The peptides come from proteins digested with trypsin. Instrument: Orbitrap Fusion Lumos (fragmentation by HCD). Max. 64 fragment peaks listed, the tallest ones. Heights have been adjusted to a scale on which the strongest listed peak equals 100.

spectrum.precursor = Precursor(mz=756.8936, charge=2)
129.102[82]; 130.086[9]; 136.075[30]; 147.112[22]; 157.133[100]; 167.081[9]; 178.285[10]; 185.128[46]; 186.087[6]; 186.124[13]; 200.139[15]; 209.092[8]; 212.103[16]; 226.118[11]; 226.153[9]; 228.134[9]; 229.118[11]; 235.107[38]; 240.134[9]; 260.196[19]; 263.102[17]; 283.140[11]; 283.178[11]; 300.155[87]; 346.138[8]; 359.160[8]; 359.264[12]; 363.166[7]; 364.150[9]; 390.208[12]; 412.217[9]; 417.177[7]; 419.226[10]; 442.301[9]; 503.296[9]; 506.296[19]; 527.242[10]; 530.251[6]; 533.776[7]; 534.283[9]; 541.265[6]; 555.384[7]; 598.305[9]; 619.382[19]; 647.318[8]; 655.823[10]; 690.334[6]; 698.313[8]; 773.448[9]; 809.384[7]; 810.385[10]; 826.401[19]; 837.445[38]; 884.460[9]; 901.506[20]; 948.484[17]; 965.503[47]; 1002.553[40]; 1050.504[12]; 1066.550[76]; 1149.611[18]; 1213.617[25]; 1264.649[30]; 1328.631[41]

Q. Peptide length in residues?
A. Residues: 12.

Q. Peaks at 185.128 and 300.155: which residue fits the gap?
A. The spacing comes out at 115.027. That corresponds to aspartate (D), residue mass 115.027.

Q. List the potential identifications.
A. ALDFTQW[Dioxidation]LM[Oxidation]VLK
Conf.: 90%

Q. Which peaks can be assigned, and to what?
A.
y(1)	147.112
y(2)	260.196
y(3)	359.264
y(4)	506.296
y(5)	619.382
y(6)	837.445
y(6)(2+)	419.226
y(7)	965.503
y(8)	1066.550
y(8)(2+)	533.776
y(9)	1213.617
y(10)	1328.631
b(2)	185.128
b(3)	300.155
y(1)-H2O	129.102
y(1)-NH3	130.086
y(4)-CH4SO	442.301
y(5)-CH4SO	555.384
y(6)-CH4SO	773.448
y(7)-CH4SO	901.506
y(7)-NH3	948.484
y(8)-CH4SO	1002.553
y(9)-H2O(2+)	598.305
y(10)-CH4SO	1264.649
y(10)-H2O(2+)	655.823
b(5)-H2O	530.251
a(2)	157.133
LD internal	229.118
DF-CO internal	235.107
DF internal	263.102
y(8)(2+) isotope	534.283

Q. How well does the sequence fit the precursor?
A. The expected m/z is 756.8920, making the error +2.1 ppm.

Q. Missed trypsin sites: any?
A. The peptide contains none.

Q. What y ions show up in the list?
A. y1, y2, y3, y4, y5, y6, y7, y8, y9 and y10.

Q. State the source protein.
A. Sarcoplasmic/endoplasmic reticulum calcium ATPase 1 (Atp2a1, Q8R429), residues 961 to 972.